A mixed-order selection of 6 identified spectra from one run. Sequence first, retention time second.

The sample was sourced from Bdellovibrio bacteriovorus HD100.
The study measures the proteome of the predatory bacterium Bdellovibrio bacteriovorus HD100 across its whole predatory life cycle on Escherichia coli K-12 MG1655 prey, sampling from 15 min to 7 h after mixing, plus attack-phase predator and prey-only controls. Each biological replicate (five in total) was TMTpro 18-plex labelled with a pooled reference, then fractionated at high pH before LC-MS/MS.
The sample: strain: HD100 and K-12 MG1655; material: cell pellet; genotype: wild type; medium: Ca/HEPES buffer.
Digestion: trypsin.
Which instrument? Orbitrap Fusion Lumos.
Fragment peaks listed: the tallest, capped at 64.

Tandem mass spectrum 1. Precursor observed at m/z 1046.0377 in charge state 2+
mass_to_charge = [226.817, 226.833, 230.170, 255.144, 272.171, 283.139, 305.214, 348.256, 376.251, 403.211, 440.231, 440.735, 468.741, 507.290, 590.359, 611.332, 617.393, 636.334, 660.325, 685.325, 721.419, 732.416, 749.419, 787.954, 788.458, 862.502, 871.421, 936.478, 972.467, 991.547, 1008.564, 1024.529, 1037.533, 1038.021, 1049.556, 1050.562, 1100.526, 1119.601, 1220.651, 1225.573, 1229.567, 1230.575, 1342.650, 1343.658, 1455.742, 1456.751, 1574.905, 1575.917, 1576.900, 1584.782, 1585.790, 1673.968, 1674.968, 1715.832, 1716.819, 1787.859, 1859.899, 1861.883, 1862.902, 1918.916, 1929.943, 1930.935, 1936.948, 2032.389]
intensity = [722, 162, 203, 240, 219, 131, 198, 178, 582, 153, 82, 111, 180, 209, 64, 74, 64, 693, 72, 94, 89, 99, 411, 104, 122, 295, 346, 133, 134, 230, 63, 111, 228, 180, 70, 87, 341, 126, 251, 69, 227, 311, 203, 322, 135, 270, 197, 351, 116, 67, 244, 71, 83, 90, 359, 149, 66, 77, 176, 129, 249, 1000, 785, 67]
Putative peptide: [+304.2071]-AMELLEQTPNAWMPR
P(correct): 0.99
Peak annotations: y2 (272.17), y3 (403.21), y5 (660.33), y7 (871.42), y8 (972.47), y9 (1100.53), y10 (1229.57), y11 (1342.65), y12 (1455.74), y13 (1584.78), y14 (1715.83), b1 (376.25), b2 (507.29), b3 (636.33), b4 (749.42), b5 (862.50), b6 (991.55), b7 (1119.60), b8 (1220.65), y2-17 (255.14), a1 (348.26), a4 (721.42), parent-17^2 (1037.53), internal PNA (283.14), intact tag (305.21), y10 M+1 (1230.58), y11 M+1 (1343.66)
RT (min): 86.8

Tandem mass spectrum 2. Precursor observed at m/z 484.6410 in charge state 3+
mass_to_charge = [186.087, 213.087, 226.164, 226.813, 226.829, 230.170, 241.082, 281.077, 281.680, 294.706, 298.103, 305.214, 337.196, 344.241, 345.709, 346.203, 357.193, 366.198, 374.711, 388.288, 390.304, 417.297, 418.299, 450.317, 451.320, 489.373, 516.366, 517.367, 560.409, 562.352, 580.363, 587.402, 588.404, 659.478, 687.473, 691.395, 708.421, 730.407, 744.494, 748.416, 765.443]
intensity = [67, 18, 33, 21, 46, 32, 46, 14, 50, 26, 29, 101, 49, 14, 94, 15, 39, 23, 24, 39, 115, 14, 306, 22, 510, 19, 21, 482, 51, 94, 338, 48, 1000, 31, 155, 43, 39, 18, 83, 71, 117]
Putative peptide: [+304.2071]-IVAVGQEK[+304.2071]
P(correct): 0.99
Peak annotations: y1 (451.32), y1^2 (226.16), y2 (580.36), y3 (708.42), y4 (765.44), b1 (418.30), b2 (517.37), b3 (588.40), b4 (687.47), b5 (744.49), y2-18 (562.35), y2-18^2 (281.68), y3-17 (691.40), y3-18^2 (345.71), y3-17^2 (346.20), y4-17 (748.42), y4-17^2 (374.71), a1 (390.30), a2 (489.37), a3 (560.41), a4 (659.48), internal GQ (186.09), intact tag (305.21)
RT (min): 57.2

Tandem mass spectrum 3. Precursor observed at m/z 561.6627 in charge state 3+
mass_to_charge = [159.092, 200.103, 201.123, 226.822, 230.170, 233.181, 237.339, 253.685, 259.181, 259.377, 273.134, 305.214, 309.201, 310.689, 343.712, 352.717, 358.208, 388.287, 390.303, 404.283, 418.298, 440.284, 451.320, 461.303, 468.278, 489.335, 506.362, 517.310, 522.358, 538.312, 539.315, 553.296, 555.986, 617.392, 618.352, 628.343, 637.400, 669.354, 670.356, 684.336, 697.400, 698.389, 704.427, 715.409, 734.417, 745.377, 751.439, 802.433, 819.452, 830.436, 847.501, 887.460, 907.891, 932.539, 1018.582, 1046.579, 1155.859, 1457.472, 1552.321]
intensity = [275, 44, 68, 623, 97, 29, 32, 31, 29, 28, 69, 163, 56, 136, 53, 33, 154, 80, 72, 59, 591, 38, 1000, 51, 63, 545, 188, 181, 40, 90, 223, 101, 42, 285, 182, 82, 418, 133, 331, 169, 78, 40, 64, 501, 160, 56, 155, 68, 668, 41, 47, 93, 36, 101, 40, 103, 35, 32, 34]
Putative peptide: [+304.2071]-LAQSDLNWK[+304.2071]
P(correct): 0.99
Peak annotations: y1 (451.32), y2 (637.40), y3 (751.44), b1 (418.30), b2 (489.34), b3 (617.39), b4 (704.43), b5 (819.45), b6 (932.54), b7 (1046.58), y2-17^2 (310.69), y3-17 (734.42), y4-17 (847.50), b5-17 (802.43), a1 (390.30), a7 (1018.58), parent-17^3 (555.99), internal AQ (200.10), imm W (159.09), intact tag (305.21)
RT (min): 69.5

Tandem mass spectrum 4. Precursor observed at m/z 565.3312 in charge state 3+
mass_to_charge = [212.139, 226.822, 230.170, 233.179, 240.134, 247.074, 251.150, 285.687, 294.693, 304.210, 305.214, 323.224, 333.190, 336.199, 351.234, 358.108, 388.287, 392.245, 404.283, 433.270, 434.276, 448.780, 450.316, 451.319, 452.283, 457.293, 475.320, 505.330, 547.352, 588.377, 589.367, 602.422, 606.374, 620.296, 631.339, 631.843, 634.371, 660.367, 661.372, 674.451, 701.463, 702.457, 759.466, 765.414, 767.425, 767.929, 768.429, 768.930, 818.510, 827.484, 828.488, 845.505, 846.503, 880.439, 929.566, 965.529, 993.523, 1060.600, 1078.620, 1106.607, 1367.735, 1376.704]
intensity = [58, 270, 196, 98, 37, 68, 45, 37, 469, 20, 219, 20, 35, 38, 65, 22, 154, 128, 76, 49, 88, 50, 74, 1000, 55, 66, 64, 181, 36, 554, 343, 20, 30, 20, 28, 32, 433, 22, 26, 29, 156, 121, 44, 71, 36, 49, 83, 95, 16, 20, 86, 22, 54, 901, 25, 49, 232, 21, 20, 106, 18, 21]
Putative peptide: [+304.2071]-SLEMDILHK[+304.2071]
P(correct): 0.99
Peak annotations: y1 (451.32), y2 (588.38), y2^2 (294.69), y3 (701.46), y3^2 (351.23), y5 (929.57), b1 (392.25), b2 (505.33), b3 (634.37), b4 (765.41), b5 (880.44), b6 (993.52), b7 (1106.61), a3 (606.37), a6 (965.53), internal MD (247.07), internal LH (251.15), intact tag (305.21)
RT (min): 71.3

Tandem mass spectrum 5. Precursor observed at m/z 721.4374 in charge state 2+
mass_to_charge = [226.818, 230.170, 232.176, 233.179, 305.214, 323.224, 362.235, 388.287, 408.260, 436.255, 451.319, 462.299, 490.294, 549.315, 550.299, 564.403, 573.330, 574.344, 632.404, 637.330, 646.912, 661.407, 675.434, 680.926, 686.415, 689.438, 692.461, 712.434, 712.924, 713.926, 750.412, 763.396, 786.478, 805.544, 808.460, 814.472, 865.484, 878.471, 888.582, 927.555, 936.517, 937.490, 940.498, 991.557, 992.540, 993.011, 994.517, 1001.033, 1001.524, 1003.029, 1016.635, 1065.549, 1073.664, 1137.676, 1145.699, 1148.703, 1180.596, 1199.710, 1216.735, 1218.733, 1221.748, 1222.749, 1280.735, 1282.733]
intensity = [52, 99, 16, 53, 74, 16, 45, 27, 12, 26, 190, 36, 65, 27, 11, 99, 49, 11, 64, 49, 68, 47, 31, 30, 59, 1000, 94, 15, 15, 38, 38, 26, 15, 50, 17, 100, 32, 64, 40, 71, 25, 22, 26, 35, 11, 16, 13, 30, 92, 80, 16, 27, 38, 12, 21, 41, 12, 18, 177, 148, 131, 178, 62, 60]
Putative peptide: [+304.2071]-GQM[+15.9949]IQLK[+304.2071]
P(correct): 0.99
Peak annotations: y1 (451.32), y2 (564.40), y3 (692.46), y4 (805.54), b1 (362.24), b2 (490.29), b3 (637.33), b4 (750.41), b5 (878.47), b6 (991.56), y3-17 (675.43), y5-64 (888.58), y6-64 (1016.64), b3-64 (573.33), b4-64 (686.42), b5-64 (814.47), b6-64 (927.56), a2 (462.30), parent-64^2 (689.44), parent-18^2 (712.43), parent-17^2 (712.92), intact tag (305.21)
Probable second peptide in the scan: [+304.2071]-MNK[+304.2071]DEAGGNWK[+304.2071], 3+, precursor 721.40. Ions: b2 (550.30), y4 (808.46), y5 (865.48), y6 (936.52), y8 (1180.60)
RT (min): 53.7

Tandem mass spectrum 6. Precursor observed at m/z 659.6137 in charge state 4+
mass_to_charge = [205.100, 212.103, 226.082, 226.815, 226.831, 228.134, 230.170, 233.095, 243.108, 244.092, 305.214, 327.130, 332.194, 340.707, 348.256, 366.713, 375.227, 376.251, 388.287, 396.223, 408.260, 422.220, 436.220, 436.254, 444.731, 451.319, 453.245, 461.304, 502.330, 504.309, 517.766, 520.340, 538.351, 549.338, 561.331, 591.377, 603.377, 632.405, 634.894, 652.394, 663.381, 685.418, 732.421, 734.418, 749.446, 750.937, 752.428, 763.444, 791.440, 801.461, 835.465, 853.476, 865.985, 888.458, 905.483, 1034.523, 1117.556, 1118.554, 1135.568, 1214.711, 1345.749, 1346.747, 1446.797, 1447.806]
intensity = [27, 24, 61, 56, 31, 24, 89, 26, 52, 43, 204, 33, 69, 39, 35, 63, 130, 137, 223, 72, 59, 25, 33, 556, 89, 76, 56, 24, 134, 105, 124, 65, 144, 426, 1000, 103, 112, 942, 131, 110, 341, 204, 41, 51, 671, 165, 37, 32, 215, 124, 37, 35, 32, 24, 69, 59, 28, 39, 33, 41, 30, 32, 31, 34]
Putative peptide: [+304.2071]-MINQNETMTSK[+304.2071]PNSK[+304.2071]
P(correct): 0.99
Peak annotations: y1 (451.32), y2 (538.35), y3 (652.39), y4 (749.45), y4^2 (375.23), y5^2 (591.38), y6^2 (634.89), y7^2 (685.42), y8^2 (750.94), y9^2 (801.46), y10^2 (865.99), b1 (436.25), b2 (549.34), b3 (663.38), b4 (791.44), b5 (905.48), b6 (1034.52), b7 (1135.57), y2-18 (520.34), y4-17 (732.42), y4-17^2 (366.71), b5-17 (888.46), b7-18 (1117.56), b7-17 (1118.55), a1 (408.26), a4 (763.44), internal TM-28 (205.10), internal PN (212.10), internal NE-18 (226.08), internal IN (228.13), internal TM (233.10), internal NQ (243.11), internal NE (244.09), internal MTSK[+304.2071] (752.43), intact tag (305.21)
RT (min): 52.1